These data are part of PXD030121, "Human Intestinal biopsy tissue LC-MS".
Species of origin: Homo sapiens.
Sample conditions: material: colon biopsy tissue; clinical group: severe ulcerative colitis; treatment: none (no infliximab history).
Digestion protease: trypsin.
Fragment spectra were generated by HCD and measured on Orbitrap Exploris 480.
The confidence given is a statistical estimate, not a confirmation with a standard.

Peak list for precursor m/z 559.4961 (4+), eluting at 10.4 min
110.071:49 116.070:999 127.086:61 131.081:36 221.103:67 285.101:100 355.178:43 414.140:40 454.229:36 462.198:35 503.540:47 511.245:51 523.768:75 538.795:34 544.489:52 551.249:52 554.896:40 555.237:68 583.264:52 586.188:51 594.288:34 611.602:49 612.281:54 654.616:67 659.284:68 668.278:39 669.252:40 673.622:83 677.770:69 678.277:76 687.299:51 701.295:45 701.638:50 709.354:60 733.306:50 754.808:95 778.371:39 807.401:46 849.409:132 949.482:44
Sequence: M(ox)HEGDEGPGHHHK(carb)PGLGEGTP
Confidence: more likely than not
Peaks accounted for: imm. H 110.071; y1 116.070; b2-CH4SO 221.103; b2 285.101; b3 414.140; PGLGE internal 454.229; b13+++ 503.540; b15+++ 554.896; precursor-NH3++++ 555.237; b5 586.188; b17+++ 611.602; b18+++ 654.616; b12++ 669.252; b19+++ 673.622; y8-H2O 709.354; b13++ 754.808